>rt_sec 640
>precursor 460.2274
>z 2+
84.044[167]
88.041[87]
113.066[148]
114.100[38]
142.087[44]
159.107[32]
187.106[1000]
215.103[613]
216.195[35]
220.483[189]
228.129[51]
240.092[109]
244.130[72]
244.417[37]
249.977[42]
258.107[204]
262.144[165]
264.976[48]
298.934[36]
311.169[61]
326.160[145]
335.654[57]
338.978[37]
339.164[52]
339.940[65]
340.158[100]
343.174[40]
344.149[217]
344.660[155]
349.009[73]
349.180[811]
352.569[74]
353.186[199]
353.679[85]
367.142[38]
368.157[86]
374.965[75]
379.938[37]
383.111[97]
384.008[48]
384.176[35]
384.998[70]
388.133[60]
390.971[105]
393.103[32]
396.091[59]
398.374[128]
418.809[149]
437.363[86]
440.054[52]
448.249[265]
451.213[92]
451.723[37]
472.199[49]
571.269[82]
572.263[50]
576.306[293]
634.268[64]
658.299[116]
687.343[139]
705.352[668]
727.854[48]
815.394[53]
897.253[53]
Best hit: DVEQVSSR (near certain, 98%)
Mods: none | Share of listed intensity explained: 59% | Protein match: Lipoprotein (HFX_1766, I3R5G1) | Protein positions: 138-145 | Neutral mass: 918.440 Da
What each peak is: y3+ +SSR = 349.180, y4+ +V = 448.249, y5+ +Q = 576.306, y6+ +E = 705.352, y6++ = 353.186, b2+ +DV = 215.103, b3+ +E = 344.149, b4+ +Q = 472.199, b5+ +V = 571.269, b6+ +S = 658.299, y6-H2O+ = 687.343, a1+ = 88.041, a2+ = 187.106, precursor-NH3++ = 451.723, internal-EQ = 258.107, imm(E-H2O) = 84.044

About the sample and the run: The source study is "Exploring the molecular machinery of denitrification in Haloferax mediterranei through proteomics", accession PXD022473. Organism: Haloferax mediterranei ATCC 33500. Experimental condition: strain: R-4 (ATCC 33500); material: membrane fraction (detergent micelles); genotype: wild type; treatment: anaerobic with 50 mM nitrate (denitrifying); time: 6 days anaerobic incubation; medium: 20% salt water with 0.5% yeast extract; extract: Triton X-100 solubilised membrane proteins; method: reversed-phase peptide LC, positive ESI QTOF, Auto MS/MS. Proteins were subjected to digestion with trypsin. Fragmentation was carried out by CID.